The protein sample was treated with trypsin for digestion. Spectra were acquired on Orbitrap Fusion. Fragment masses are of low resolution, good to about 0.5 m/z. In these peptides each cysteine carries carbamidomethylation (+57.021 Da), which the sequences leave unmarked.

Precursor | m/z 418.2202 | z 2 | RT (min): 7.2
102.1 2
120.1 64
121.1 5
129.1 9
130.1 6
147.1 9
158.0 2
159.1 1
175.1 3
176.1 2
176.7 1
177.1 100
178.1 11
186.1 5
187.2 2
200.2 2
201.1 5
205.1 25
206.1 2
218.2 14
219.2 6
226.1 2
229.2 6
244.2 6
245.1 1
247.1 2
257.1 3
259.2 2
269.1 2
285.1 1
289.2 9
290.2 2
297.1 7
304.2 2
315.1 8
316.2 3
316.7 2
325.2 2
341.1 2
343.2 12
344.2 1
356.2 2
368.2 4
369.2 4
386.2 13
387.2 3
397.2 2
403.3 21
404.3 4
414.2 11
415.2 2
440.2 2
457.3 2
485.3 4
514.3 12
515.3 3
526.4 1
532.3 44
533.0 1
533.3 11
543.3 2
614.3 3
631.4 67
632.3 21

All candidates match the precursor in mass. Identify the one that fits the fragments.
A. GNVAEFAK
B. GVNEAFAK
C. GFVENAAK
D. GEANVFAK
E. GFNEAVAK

Select C (GFVENAAK).

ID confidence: 99%
Labelled peaks: [(177.1, "a2"), (631.4, "y6"), (120.1, "F immonium"), (532.3, "y5"), (205.1, "b2"), (403.3, "y4"), (632.3, "y6 iso1"), (218.2, "y2"), (386.2, "y4-NH3"), (514.3, "y5-H2O"), (129.1, "y1-H2O"), (289.2, "y3"), (147.1, "y1"), (201.1, "y2-NH3"), (404.3, "y4 iso1"), (614.3, "y6-NH3"), (387.2, "y4-NH3 iso1")]